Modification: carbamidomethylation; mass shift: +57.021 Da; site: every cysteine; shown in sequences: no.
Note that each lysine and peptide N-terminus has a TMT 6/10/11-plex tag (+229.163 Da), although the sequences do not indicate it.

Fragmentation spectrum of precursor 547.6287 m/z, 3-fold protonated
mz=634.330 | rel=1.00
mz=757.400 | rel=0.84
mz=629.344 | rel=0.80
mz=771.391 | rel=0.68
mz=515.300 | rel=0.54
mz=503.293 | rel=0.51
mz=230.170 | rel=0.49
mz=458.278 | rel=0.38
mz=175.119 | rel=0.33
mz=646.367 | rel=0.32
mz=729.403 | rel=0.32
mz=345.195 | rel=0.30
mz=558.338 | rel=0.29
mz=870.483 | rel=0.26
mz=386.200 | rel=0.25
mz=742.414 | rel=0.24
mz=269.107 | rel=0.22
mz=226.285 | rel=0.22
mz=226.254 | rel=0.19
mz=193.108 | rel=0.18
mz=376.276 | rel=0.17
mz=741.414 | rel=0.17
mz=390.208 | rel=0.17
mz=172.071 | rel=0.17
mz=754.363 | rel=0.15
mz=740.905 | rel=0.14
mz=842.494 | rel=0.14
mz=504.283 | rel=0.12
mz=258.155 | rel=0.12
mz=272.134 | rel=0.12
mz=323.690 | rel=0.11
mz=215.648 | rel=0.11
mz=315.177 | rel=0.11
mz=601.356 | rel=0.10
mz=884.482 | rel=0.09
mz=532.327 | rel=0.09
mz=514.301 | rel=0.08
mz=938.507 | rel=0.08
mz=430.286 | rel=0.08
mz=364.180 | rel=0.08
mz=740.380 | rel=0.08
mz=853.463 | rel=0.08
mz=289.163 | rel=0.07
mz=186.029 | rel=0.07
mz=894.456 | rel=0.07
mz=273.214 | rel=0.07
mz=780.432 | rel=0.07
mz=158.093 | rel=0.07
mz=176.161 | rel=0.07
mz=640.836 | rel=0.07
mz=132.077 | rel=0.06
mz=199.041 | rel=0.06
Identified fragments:
  175.119 y1
  289.163 y2
  390.208 y3
  503.293 y4
  634.330 y5
  771.391 y6
  386.200 y6^2
  884.482 y7
  345.195 b1
  458.278 b2
  515.300 b3
  629.344 b4
  757.400 b5
  870.483 b6
  504.283 b7^2
  158.093 y1-NH3
  272.134 y2-NH3
  754.363 y6-NH3
  740.380 b5-NH3
  853.463 b6-NH3
  430.286 a2
  729.403 a5
  842.494 a6
  172.071 int GN
  269.107 int HM
  230.170 tag ion
Assignment: DIGNQLHMLTNR - firm, 99%
Modifications: only the fixed ones
Calculated mass: 1639.8667 Da
Precursor mass error: -1.5 ppm
Matched intensity: 71%
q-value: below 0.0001
Protein match: Transformation/transcription domain-associated protein (TRRAP, Q9Y4A5)
Protein's organism: Homo sapiens
Neutral mass: 1639.864 Da
Residues the ladder does not order: none

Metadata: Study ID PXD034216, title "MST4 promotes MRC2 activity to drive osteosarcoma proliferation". Material from Homo sapiens was analysed. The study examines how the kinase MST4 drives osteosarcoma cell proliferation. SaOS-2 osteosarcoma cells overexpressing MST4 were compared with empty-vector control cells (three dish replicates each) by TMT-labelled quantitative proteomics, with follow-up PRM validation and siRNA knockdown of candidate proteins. The sample: strain: SaOS-2; material: osteosarcoma cells; tmt mix: MST4 overexpression and empty vector control, three replicates each. Protein cleavage by trypsin. Instrument: Orbitrap Fusion; fragmentation: HCD.